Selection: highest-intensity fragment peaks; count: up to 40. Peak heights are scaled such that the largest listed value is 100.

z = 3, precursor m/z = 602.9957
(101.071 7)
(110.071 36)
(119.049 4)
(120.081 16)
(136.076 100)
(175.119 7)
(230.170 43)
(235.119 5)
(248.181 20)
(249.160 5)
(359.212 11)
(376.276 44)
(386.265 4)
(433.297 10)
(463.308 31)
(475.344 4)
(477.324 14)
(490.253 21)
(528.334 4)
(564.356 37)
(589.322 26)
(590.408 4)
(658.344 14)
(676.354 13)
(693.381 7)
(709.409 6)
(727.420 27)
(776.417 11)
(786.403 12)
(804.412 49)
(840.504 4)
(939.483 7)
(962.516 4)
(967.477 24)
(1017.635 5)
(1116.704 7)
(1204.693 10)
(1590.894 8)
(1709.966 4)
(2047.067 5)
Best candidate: [TMT6plex]-EMVSQYLYTSK[TMT6plex]
Chance of being right: 0.99
Modifications: a TMT 6/10/11-plex tag on the N-terminus and a TMT 6/10/11-plex tag on K11
Monoisotopic mass: 1805.9639 Da
Precursor mass error: +0.7 ppm
Explained intensity: 72%
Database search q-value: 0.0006
Organism: Homo sapiens
Observed mass: 1805.965 Da
Peaks accounted for: 101.071 = imm Q | 136.076 = imm Y | 230.170 = intact tag | 359.212 = b1 | 376.276 = y1 | 463.308 = y2 | 490.253 = b2 | 564.356 = y3 | 589.322 = b3 | 658.344 = b4-H2O | 676.354 = b4 | 709.409 = y4-H2O | 727.420 = y4 | 776.417 = a5 | 786.403 = b5-H2O | 804.412 = b5 | 840.504 = y5 | 939.483 = a6 | 967.477 = b6

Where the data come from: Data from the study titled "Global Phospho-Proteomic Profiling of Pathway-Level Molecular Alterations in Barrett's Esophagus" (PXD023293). Taxon: Homo sapiens. The sample: material: esophageal biopsy; multiplexed: Barrett's esophagus, paired adjacent normal and non-Barrett's control biopsies. Protease for the digest: trypsin. Mass spectrometer used: Q Exactive HF-X. The software merged each recognised isotope cluster into one peak at charge 1.